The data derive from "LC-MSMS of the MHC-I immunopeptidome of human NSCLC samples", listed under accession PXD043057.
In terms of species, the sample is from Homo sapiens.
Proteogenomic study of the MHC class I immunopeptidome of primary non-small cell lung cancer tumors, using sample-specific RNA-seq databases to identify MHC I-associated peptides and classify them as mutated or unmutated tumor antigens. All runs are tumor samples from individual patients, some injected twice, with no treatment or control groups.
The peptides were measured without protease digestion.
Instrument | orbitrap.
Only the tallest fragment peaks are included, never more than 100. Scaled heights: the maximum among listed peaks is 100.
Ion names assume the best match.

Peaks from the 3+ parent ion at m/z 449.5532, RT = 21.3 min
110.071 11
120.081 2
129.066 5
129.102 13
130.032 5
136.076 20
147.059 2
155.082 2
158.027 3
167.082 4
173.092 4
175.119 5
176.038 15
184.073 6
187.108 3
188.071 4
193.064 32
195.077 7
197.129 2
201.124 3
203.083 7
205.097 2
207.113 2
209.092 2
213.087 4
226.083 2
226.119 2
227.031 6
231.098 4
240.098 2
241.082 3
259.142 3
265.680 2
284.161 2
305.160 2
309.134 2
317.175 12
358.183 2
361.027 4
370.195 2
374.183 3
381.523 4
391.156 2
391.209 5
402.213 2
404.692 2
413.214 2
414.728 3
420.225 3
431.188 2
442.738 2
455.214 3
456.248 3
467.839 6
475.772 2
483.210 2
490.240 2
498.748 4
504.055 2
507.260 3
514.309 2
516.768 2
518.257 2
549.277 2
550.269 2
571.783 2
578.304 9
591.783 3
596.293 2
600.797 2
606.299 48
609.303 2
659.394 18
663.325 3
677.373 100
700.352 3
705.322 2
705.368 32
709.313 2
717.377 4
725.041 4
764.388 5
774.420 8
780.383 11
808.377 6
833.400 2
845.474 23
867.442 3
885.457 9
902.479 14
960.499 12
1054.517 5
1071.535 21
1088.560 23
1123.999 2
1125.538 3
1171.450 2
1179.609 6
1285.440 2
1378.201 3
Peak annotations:
y1: 205.10
y3: 490.24
y5: 717.38
y6: 845.47
y7: 960.50
y8: 1088.56
y9^2: 609.30
b8^2: 507.26
b9^2: 571.78
y5-17: 700.35
y6-17^2: 414.73
y8-17: 1071.54
y9-17^2: 600.80
b2-18: 241.08
b8-17^2: 498.75
b9-17: 1125.54
a2: 231.10
Candidates, best first:
  EEQDKARREW (prob. 0.99)
Modifications: none; Precursor mass error: +0.2 ppm; Explained intensity: 17%; Bonds covered: 8 of 9; Measured neutral mass: 1345.638 Da
Apparently also in the isolation window: YARASGVCA (2+), giving y2 193.06, b3 391.21, b5 549.28, b6 606.30, y7 663.33, b7 705.37, b8 808.38